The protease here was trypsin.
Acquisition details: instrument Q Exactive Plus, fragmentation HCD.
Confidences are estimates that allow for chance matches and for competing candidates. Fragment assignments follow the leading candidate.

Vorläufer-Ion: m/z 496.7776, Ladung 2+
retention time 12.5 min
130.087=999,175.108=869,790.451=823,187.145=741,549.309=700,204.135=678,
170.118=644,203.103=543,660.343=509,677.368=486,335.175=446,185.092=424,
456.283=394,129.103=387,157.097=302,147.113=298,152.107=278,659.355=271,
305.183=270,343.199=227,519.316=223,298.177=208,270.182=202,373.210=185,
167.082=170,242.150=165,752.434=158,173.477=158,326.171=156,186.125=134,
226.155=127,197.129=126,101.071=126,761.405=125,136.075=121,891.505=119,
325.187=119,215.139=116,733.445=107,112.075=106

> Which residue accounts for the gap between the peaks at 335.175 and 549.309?
The gap equals 214.134 and corresponds to lysine (K) with hydroxyisobutyrylation, which has a residue mass of 214.132.

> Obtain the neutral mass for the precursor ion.
From (m/z − 1.00728) × 2 we get 991.541 Da.

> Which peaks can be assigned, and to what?
101.071 -> immonium Q; 129.103 -> y1-H2O; 130.087 -> y1-NH3; 147.113 -> y1; 175.108 -> a2; 185.092 -> b2-H2O; 186.125 -> y2-H2O; 187.145 -> int(TL-CO); 197.129 -> int(TL-H2O); 203.103 -> b2; 204.135 -> y2; 215.139 -> int(TL); 242.150 -> int(LQ); 298.177 -> b3-H2O; 335.175 -> y3; 343.199 -> int(QK(hib)); 456.283 -> int(LQK(hib)); 549.309 -> y4; 660.343 -> y5-NH3; 677.368 -> y5; 790.451 -> y6; 891.505 -> y7

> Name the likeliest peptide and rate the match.
TTLQK(hib)MGK
How sure: fairly high

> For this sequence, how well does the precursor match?
By calculation the m/z is 496.7759, which means an error of +3.5 ppm.

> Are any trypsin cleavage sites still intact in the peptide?
No missed cleavages.